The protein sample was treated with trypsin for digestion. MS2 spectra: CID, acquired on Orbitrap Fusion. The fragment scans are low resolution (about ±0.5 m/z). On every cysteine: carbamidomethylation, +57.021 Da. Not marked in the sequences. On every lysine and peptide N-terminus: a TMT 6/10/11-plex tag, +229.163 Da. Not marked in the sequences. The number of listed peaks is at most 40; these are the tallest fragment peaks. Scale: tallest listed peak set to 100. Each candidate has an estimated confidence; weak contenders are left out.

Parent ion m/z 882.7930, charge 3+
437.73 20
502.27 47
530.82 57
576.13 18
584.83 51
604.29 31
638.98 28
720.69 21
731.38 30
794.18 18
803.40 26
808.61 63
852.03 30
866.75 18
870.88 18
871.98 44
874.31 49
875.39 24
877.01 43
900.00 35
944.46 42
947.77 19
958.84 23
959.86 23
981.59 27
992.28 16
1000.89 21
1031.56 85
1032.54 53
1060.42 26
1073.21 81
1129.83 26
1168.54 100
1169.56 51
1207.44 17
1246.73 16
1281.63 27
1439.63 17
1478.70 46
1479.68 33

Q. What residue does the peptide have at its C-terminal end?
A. Arginine, symbol R.

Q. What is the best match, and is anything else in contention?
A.
* DSATAQAWFSAIHSNVNDLLTR: 90%

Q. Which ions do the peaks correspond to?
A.
1168.54: y10
1031.56: y9
1073.21: b18^2
808.61: b13^2
1032.54: y9+i
1169.56: y10+i
584.83: y10^2
874.31: b7
502.27: y4
1478.70: b12
877.01: precursor-18^3
944.46: y8
900.00: b15-18^2
1479.68: b12+i
604.29: b4
731.38: y6
852.03: b14^2
1281.63: y11
1129.83: b19^2
1060.42: b8
803.40: b6
875.39: b7+i
958.84: b16^2
720.69: y13^2
437.73: b7^2
794.18: y14^2
1207.44: b9
1439.63: y13

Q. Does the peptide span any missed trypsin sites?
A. None present.